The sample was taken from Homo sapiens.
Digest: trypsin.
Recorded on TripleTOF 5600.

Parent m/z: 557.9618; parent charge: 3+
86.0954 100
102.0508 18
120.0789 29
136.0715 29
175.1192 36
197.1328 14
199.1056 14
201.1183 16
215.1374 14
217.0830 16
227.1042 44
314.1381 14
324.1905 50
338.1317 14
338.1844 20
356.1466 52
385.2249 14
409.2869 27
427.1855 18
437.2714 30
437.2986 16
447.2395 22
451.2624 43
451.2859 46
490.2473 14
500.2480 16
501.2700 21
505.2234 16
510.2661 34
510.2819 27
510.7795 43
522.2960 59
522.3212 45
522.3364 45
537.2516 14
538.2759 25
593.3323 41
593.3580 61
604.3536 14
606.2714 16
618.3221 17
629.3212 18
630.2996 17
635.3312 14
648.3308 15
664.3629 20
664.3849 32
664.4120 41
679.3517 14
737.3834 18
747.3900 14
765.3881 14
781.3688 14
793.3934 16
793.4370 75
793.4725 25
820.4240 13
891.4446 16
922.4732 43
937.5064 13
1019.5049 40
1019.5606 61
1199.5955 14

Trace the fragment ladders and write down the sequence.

The neutral mass calculated from the precursor m/z 557.9618 and charge 3+ is 1670.864 Da.

y series, reading in from the C-terminus, initial value water plus a proton (19.018):
y1 175.1192: +156.1014 = R
y2 338.1844: +163.0652 = Y
y3 451.2624: +113.0780 = L/I
y4 522.2960: +71.0336 = A
y5 593.3323: +71.0363 = A
y6 664.3849: +71.0526 = A
y8 922.4732: +258.0883 = perhaps E + E
How far from the last y ion to MH+? 749.40 = residues left unassigned

Reading from the N-terminal end, the b series starts at a proton (1.007):
b 324.1905: +323.1832 = residues left unassigned
b 437.2714: +113.0809 = L/I

From b 437.2714, y 922.4732 and the neutral mass: 313.13 = residues left unassigned

From these steps alone: [323.1832]L[313.13][258.0883]AAALYR. Any L could be I.

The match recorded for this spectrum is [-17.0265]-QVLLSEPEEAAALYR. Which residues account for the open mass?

[-17.0265]-QVL weighs 323.185, for the gap of 323.1832.
SEP weighs 313.127, for the gap of 313.13.
EE weighs 258.085, for the gap of 258.0883.
Whole peptide: calculated 1670.852 Da, measured 1670.864.

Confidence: 99%
Matched peaks: 86.0954 imm. L/I | 175.1192 y1 | 324.1905 b3 | 338.1317 int EPE-H2O | 338.1844 y2 | 356.1466 int EPE | 437.2714 b4 | 451.2624 y3 | 510.2661 y9++ | 522.2960 y4 | 593.3323 y5 | 635.3312 b6-H2O | 664.3849 y6 | 922.4732 y8 | 1019.5049 y9